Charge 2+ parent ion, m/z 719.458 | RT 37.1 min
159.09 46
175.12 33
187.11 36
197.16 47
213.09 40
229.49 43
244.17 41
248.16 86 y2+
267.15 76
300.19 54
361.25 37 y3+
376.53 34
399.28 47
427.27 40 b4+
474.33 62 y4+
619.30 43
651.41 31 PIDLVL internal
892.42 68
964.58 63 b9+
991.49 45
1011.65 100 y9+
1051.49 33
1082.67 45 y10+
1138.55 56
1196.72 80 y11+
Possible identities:
1) KINAPIDLVLLTK | 99%
Mods: none
Molecular formula: C67H120N16O18
Intensity explained: 42%
Bond coverage: 6 of 12
Residues whose order the peaks leave open: K1-I2, P5-V9, T12-K13

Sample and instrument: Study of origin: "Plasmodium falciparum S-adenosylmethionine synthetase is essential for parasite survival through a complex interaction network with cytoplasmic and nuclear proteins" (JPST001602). The sample: organism: Plasmodium falciparum; strain: NF54; extract: streptavidin pull-down of biotinylated proteins; method: nanoLC-MS/MS Orbitrap Exploris 480 DDA positive mode. enzyme=trypsin. Fragmentation was carried out by HCD.